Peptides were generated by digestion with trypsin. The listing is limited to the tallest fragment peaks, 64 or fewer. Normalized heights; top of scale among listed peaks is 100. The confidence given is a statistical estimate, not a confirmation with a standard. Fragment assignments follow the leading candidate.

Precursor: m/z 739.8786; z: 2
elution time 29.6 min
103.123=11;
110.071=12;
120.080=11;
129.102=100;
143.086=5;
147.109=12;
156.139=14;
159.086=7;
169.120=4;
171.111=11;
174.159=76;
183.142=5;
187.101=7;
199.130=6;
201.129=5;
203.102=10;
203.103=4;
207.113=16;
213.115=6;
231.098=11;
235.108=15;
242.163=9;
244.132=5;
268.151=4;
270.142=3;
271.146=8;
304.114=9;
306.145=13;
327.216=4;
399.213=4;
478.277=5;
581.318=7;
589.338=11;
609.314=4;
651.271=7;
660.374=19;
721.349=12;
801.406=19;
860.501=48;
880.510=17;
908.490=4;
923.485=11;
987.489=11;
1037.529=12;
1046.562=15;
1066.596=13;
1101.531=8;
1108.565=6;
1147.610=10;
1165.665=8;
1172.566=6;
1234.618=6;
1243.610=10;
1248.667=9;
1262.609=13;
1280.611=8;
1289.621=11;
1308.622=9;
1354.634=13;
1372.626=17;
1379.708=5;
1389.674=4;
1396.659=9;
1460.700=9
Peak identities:
y4 478.277
y8 860.501
y10 +GE 1046.562
y11 +T 1147.610
y12 +T 1248.667
b2 +TE 231.098
a2 203.102
imm. F 120.080
Shortlist:
- TETTGEPATIFVGR - 0.90
Molecular formula: C64H103N17O23
Calculated mass: 1477.7413 Da
Mass error: +0.9 ppm
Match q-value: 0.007
Measured neutral mass: 1477.743 Da